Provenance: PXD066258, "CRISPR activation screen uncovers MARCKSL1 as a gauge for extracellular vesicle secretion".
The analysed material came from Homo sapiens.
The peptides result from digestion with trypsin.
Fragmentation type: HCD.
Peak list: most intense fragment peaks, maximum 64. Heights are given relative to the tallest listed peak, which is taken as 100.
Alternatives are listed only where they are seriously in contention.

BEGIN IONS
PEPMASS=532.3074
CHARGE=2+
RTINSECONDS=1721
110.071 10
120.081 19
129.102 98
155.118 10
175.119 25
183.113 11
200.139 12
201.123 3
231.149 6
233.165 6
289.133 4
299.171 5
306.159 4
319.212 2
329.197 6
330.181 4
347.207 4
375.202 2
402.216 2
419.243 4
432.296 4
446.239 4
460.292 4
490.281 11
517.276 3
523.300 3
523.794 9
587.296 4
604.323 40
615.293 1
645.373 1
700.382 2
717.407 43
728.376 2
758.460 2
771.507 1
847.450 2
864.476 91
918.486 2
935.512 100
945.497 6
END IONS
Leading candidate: KAFLNAIMR
Probability correct: 0.99
PTMs: none
Formula: C48H82N14O11S
Theoretical neutral mass: 1062.6008 Da
Error: -0.5 ppm
Matched intensity: 74%
Cleavages seen: 8 of 8
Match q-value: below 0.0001
Measured neutral mass: 1062.600 Da
Order not shown by the fragments: none
Annotation:
175.12,y(1)
306.16,y(2)
419.24,y(3)
490.28,y(4)
604.32,y(5)
717.41,y(6)
864.48,y(7)
935.51,y(8)
200.14,b(2)
347.21,b(3)
460.29,b(4)
645.37,b(6)
758.46,b(7)
289.13,y(2)-NH3
402.22,y(3)-NH3
587.30,y(5)-NH3
700.38,y(6)-NH3
847.45,y(7)-NH3
918.49,y(8)-NH3
183.11,b(2)-NH3
329.20,b(3)-H2O
330.18,b(3)-NH3
319.21,a(3)
432.30,a(4)
523.30,parent-H2O 2+
523.79,parent-NH3 2+
299.17,internal LNA
375.20,internal FLN
446.24,internal AFLN
120.08,imm F